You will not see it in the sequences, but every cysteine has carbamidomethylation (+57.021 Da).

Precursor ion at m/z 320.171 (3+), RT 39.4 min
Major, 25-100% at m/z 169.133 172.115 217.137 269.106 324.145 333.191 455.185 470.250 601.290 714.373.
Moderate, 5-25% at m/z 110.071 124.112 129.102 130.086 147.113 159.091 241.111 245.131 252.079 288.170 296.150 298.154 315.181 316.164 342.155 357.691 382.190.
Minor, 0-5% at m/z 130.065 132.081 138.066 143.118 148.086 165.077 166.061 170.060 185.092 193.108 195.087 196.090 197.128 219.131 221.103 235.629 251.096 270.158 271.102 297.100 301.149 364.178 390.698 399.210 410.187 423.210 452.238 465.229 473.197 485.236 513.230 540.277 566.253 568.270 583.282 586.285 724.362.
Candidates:
1. LMIMHWK | very strong
Formula: C45H71N11O8S2
Protein: Transcription elongation factor A protein-like 1 (TCEAL1, Q15170)
Protein positions: 144-150
Protein's organism: Homo sapiens
Precursor neutral mass: 957.491 Da
Order not fixed by the main ion series: none
Peak labels:
a2 217.137
y4 601.290
y2 333.191
internal MH 269.106
y3 470.250
internal MHW 455.185
internal HW 324.145
y5 714.373
Imm-H 110.071
internal IMH 382.190
b2 245.131
internal HW-CO 296.150
Imm-W 159.091
y2-NH3 316.164
y5^2+ 357.691
y1 147.113
y1-H2O 129.102
internal MH-CO 241.111
y1-NH3 130.086
y2-H2O 315.181
y6^2+ 423.210
internal IMHW 568.270
y4^2+ 301.149
y3-H2O 452.238
y3^2+ 235.629
y4-H2O 583.282
internal MIMH 513.230

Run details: Material from Homo sapiens was analysed. The proteins were cleaved with trypsin. MS2 fragmentation method: HCD.